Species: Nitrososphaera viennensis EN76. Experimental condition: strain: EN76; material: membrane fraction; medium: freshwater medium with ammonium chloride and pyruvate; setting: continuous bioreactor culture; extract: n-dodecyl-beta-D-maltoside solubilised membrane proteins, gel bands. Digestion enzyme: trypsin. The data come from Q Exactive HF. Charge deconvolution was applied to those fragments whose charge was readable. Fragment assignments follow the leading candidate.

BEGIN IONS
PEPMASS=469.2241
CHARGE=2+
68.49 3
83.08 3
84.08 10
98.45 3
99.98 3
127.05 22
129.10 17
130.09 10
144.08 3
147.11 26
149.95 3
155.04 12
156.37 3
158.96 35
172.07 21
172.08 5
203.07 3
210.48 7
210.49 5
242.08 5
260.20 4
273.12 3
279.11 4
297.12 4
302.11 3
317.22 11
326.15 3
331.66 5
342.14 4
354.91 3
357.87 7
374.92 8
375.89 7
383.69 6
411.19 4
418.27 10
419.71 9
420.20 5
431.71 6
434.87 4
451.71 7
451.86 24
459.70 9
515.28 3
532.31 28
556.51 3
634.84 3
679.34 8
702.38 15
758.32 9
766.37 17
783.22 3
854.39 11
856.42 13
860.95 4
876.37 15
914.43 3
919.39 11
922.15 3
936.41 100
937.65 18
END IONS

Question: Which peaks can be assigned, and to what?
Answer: 147.11: y1, 260.20: y2, 317.22: y3, 418.27: y4, 532.31: y5, 679.34: y6, 766.37: y7, 383.69: y7(2+), 172.07: b2, 129.10: y1-H2O, 130.09: y1-NH3, 515.28: y5-NH3, 331.66: y6-NH3(2+), 702.38: y7-CH4SO, 431.71: y8-H2O(2+), 155.04: b2-NH3, 242.08: b3-NH3, 342.14: b4-CH4SO, 144.08: a2, 273.12: NTG internal, 84.08: Imm-K-NH3

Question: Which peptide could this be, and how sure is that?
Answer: {"GNSM[+15.9949]NTGLK": "99%"}

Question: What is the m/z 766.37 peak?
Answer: It is y7 at m/z 766.37: the last 7 residues (SMNTGLK), charge 1+.

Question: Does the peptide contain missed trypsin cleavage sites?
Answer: No missed sites.